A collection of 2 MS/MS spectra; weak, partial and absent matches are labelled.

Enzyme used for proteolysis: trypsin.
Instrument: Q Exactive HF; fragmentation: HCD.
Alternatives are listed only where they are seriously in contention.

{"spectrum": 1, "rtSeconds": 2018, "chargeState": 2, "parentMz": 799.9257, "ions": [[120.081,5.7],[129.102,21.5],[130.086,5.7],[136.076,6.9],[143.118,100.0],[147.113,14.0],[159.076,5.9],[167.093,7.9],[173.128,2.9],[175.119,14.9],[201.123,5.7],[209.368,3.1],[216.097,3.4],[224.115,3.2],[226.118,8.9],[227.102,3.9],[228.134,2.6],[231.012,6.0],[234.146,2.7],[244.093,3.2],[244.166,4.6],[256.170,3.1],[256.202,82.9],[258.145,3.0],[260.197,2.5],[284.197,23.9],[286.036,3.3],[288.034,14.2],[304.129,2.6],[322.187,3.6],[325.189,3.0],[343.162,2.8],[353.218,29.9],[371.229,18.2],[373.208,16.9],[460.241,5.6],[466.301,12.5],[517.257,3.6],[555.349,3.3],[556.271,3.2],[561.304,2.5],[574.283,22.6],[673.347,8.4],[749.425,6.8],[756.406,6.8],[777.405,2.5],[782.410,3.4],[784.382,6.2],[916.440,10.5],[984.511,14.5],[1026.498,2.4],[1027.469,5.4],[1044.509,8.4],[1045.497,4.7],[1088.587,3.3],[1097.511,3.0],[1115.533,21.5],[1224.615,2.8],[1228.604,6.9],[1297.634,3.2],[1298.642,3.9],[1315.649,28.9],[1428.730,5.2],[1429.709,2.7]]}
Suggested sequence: (+57.02)-ILSLAQDQVGGSPEK, fair
Neutral mass: 1597.837 Da
Interpreted peaks:
143.118 a_1
256.202 a_2
353.218 b_3-H2O
1315.649 y_13
284.197 b_2
574.283 y_6
129.102 y_1-H2O
1115.533 y_11
371.229 b_3
373.208 y_3
147.113 y_1
466.301 b_4-H2O
916.440 y_9
673.347 y_7
1228.604 y_12
784.382 y_8-NH3
201.123 int LS
130.086 y_1-NH3
460.241 y_4
1027.469 y_10-NH3
1428.730 y_14
227.102 int PE
1298.642 y_13-H2O iso1
517.257 y_5
216.097 int QD-CO
555.349 b_5
556.271 y_6-H2O
244.093 int QD
1297.634 y_13-H2O
258.145 y_2-H2O
1097.511 y_11-H2O
173.128 int LS-CO
343.162 int DQV
228.134 int QV

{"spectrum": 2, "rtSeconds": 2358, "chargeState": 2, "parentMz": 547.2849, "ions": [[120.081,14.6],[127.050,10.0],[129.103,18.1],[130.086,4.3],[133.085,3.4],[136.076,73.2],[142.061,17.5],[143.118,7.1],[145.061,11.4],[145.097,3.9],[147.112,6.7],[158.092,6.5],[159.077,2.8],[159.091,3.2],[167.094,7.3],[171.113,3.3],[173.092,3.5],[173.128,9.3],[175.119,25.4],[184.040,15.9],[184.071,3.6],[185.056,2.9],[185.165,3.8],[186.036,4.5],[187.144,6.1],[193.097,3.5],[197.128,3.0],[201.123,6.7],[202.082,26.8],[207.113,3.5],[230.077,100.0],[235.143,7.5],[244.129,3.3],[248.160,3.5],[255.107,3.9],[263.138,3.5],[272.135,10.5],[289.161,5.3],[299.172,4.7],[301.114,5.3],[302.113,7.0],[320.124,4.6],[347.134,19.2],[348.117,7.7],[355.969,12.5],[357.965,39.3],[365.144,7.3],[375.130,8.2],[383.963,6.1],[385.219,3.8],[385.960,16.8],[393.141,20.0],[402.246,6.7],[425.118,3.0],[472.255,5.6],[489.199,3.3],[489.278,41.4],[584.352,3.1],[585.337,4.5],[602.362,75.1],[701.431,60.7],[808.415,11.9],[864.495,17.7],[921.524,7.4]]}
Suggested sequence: D(+57.02)GYVLSLNR, tentative / (+57.02)-DGYVLSLNR, tentative
Neutral mass: 1092.555 Da
Interpreted peaks for the first candidate:
230.077 b_2
602.362 y_5
136.076 imm Y
701.431 y_6
489.278 y_4
202.082 a_2
175.119 y_1
393.141 b_3
864.495 y_7
145.061 a_1
272.135 y_2-NH3
173.128 int LS-CO
375.130 b_3-H2O
235.143 int YV-CO
921.524 y_8
365.144 a_3
201.123 int LS
402.246 y_3
158.092 y_1-NH3
472.255 y_4-NH3
289.161 y_2
585.337 y_5-NH3
385.219 y_3-NH3
263.138 int YV
584.352 y_5-H2O